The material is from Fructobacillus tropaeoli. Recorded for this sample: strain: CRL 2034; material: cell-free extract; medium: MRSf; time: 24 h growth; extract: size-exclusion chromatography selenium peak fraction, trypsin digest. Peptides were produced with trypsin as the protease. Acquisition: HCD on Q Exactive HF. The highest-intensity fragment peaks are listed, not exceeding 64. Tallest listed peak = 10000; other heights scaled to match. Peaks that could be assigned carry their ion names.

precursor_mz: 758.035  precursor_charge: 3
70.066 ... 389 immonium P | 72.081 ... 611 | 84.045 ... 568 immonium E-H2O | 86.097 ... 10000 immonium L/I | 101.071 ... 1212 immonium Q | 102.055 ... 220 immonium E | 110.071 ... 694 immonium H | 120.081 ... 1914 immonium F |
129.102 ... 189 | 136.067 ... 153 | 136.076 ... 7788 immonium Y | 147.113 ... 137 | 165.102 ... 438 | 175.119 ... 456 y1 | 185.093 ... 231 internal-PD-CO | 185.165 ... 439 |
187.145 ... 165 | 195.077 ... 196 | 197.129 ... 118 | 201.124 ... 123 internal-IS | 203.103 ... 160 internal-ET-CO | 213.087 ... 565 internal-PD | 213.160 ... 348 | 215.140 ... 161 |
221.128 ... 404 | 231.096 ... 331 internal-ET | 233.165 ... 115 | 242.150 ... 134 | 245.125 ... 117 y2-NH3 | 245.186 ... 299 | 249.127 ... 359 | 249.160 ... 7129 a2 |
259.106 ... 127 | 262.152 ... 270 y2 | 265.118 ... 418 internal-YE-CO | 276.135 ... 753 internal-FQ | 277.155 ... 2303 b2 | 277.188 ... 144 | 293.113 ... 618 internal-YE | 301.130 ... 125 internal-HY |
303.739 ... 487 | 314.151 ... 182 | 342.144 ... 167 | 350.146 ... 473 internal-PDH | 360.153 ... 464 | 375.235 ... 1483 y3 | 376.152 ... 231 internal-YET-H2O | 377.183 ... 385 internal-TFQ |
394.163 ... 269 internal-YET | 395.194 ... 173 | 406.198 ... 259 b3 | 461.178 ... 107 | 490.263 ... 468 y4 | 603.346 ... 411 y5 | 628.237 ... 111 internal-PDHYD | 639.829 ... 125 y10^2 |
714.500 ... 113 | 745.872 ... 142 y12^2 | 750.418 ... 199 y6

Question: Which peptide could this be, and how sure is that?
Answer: LYETFQPDHYDLFLDISR
ID confidence: very strong
Alternative assignments: none